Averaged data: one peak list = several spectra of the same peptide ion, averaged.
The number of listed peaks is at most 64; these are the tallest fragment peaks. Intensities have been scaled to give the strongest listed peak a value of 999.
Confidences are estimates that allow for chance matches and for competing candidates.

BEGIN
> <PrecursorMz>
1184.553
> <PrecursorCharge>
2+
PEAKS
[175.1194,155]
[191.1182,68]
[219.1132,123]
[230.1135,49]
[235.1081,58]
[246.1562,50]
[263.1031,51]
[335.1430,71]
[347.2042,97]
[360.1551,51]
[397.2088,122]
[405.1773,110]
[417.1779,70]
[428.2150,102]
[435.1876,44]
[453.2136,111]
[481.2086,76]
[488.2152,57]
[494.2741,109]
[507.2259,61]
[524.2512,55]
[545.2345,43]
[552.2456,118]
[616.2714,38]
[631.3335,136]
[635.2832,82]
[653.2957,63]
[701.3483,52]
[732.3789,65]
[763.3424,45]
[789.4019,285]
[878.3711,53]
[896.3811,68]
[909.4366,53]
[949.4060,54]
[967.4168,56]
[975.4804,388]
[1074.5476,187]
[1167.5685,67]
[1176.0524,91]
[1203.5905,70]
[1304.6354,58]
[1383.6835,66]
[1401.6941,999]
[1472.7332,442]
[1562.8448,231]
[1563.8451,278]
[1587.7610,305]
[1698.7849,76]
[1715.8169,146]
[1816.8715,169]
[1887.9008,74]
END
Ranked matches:
- FADFATQDAPTEVWGTHFTAR	99%
Backbone bonds with an ion: 18 of 20
Species: Escherichia coli
Order not shown by the fragments: F1-A2, D3-F4
Fragment assignments:
y1: 175.1194
a2: 191.1182
b2: 219.1132
int(TQ): 230.1135
int(DF-CO): 235.1081
y2: 246.1562
int(DF): 263.1031
y3: 347.2042
int(ADFA): 405.1773
int(DFAT): 435.1876
a4: 453.2136
b4: 481.2086
y4: 494.2741
a5: 524.2512
b5: 552.2456
y5: 631.3335
b6-H2O: 635.2832
b6: 653.2957
y12++: 701.3483
y6: 732.3789
b7-H2O: 763.3424
y7: 789.4019
b8-H2O: 878.3711
b8: 896.3811
b9-H2O: 949.4060
b9: 967.4168
y8: 975.4804
y9: 1074.5476
precursor-NH3++: 1176.0524
y10: 1203.5905
y11: 1304.6354
y12-H2O: 1383.6835
y12: 1401.6941
y13: 1472.7332
y14: 1587.7610
y15-NH3: 1698.7849
y15: 1715.8169
y16: 1816.8715
y17: 1887.9008

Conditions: Sample species: Escherichia coli. Fragmentation mode: HCD.